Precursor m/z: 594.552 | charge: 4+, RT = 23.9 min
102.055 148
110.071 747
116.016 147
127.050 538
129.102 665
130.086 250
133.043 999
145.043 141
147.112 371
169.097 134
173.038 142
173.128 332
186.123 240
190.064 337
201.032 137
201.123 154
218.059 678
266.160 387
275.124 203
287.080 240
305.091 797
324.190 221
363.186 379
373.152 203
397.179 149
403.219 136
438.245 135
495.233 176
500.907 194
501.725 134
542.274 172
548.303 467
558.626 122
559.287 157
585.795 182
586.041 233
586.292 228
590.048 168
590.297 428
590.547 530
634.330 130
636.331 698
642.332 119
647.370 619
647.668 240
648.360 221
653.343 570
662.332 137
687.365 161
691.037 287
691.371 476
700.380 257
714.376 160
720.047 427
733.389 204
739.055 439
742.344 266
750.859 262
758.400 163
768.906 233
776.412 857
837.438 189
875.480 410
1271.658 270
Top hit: C[Carbamidomethyl]GSLGNIHHKPGGGQVEVK[Carbamidomethyl]SEK
Confidence in the match: fairly confident, 85%
Other possibilities: none found
Mods: carbamidomethylation on C1 and carbamidomethylation on K19 | Explained intensity: 79% | Cleavages seen: 15 of 21 | Taxon: Homo sapiens | Neutral mass: 2374.179 Da
Matched peaks: 133.043 a1, 776.412 y6, 305.091 b3, 110.071 Imm-H, 636.331 y12^2, 218.059 b2, 129.102 y1-H2O, 647.370 y5, 653.343 y18^3, 590.547 precursor-NH3^4 M+1, 691.371 y13-H2O^2, 548.303 y4, 739.055 y21^3, 590.297 precursor-NH3^4, 720.047 y20^3, 875.480 y7, 266.160 int(HK), 363.186 y3, 147.112 y1, 190.064 a2, 173.128 int(SL-CO), 691.037 y19^3, 1271.658 y12, 742.344 b15-NH3^2, 750.859 b15^2, 700.380 y13^2, 130.086 y1-NH3, 287.080 b3-H2O, 768.906 y14^2, 324.190 y5^2, 275.124 int(HH), 500.907 b15^3, 837.438 y15^2, 590.048 precursor-H2O^4, 758.400 y6-H2O, 201.123 int(SL), 397.179 int(PGGGQ), 102.055 Imm-E, 403.219 int(HHK), 438.245 y7^2, 634.330 y17^3, 558.626 y15^3

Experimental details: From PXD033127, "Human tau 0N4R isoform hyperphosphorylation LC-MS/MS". Source organism: Homo sapiens. Sample conditions: material: recombinant tau 0N4R protein; genotype: wild type tau; treatment: PKA then SAPK4 phosphorylation. Digested with trypsin. Which instrument? Q Exactive.